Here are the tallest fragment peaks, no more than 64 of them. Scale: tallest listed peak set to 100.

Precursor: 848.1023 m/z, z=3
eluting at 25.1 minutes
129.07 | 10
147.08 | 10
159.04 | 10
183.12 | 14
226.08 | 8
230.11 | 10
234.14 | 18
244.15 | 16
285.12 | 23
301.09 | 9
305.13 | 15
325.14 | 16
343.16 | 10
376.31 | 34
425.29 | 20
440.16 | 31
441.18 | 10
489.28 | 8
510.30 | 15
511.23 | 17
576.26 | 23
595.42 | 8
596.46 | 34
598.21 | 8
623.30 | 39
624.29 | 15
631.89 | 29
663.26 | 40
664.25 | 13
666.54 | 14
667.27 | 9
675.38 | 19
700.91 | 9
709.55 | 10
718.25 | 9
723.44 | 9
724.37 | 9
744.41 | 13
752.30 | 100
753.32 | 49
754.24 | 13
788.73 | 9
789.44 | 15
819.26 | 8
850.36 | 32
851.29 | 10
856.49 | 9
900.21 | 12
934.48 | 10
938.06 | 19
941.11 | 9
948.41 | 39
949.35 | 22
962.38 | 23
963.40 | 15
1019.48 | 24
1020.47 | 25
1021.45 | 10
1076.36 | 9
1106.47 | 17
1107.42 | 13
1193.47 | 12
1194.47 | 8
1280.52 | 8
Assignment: RQPQIEPINDASSSAVWSSIAASK (near certain)
Elemental formula: C109H176N32O38
Precursor mass error: +1.1 ppm
From protein: Negative elongation factor E (Nelf-E, P92204)
Organism: Drosophila melanogaster
Ions assigned:
129.07 | 10 a1 or y1-18
147.08 | 10 y1
159.04 | 10 imm(W)
183.12 | 14 ?
226.08 | 8 ?
230.11 | 10 ?
234.14 | 18 y2
244.15 | 16 ?
285.12 | 23 b2
301.09 | 9 ?
305.13 | 15 y3
325.14 | 16 ?
343.16 | 10 ?
376.31 | 34 y4
425.29 | 20 b7^2 or y8^2
440.16 | 31 ?
441.18 | 10 ?
489.28 | 8 y5
510.30 | 15 b4 or y10^2
511.23 | 17 ?
576.26 | 23 y6
595.42 | 8 ?
596.46 | 34 b10^2
598.21 | 8 ?
623.30 | 39 b5
624.29 | 15 b5+i
631.89 | 29 b11^2 or y13-18^2
663.26 | 40 y7
664.25 | 13 y7+i
666.54 | 14 ?
667.27 | 9 ?
675.38 | 19 b12^2
700.91 | 9 ?
709.55 | 10 ?
718.25 | 9 ?
723.44 | 9 ?
724.37 | 9 a6
744.41 | 13 ?
752.30 | 100 b6
753.32 | 49 b6+i
754.24 | 13 ?
788.73 | 9 ?
789.44 | 15 ?
819.26 | 8 ?
850.36 | 32 ?
851.29 | 10 ?
856.49 | 9 ?
900.21 | 12 ?
934.48 | 10 a8
938.06 | 19 ?
941.11 | 9 ?
948.41 | 39 y9
949.35 | 22 y9+i
962.38 | 23 b8
963.40 | 15 b8+i
1019.48 | 24 y10
1020.47 | 25 ?
1021.45 | 10 ?
1076.36 | 9 ?
1106.47 | 17 y11
1107.42 | 13 y11+i
1193.47 | 12 y12 or y23^2
1194.47 | 8 ?
1280.52 | 8 y13

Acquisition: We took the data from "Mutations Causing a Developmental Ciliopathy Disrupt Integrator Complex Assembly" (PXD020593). Species in the dataset: Drosophila melanogaster and Homo sapiens. Experimental condition: strain: S2. The enzyme used for digestion was trypsin. The mass spectrometer used for acquisition was Orbitrap Fusion. Fragment m/z values are accurate only to about 0.5.